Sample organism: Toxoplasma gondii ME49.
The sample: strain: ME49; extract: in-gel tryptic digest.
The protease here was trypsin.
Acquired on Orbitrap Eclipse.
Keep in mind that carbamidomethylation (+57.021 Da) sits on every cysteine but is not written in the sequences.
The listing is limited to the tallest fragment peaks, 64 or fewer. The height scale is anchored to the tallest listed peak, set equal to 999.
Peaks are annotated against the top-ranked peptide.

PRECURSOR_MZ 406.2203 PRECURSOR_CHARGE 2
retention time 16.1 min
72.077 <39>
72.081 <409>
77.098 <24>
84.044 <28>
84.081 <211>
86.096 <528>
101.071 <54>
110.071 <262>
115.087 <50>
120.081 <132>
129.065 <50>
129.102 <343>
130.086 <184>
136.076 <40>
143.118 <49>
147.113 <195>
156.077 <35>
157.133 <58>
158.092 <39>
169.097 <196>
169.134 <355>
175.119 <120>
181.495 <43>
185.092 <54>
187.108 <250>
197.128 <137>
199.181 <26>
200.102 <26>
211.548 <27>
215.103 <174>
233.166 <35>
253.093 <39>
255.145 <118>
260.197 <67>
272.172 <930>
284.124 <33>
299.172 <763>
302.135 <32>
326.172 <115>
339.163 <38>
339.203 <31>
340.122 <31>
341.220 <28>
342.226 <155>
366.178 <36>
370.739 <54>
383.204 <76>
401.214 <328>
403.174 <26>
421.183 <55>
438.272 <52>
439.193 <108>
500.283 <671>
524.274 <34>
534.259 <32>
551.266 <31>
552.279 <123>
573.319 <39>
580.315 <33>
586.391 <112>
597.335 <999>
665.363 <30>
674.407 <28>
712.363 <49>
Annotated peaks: 175.119 y1 +R, 272.172 y2 +P, 401.214 y3 +E, 500.283 y4 +V, 597.335 y5 +P, 299.172 y5^2, 712.363 y6 +D, 215.103 b2 +VD, 158.092 y1-17, 255.145 y2-17, 383.204 y3-18, 580.315 y5-17, 187.108 a2, 169.134 int. PV-28, 197.128 int. PV, 326.172 int. PVE, 72.081 imm(V), 84.044 imm(E-18)
Matches:
1. VDPVEPR: 99%
Error: +3.1 ppm | Bonds covered: 6 of 6 | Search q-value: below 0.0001 | Organism: Toxoplasma gondii | Precursor neutral mass: 810.426 Da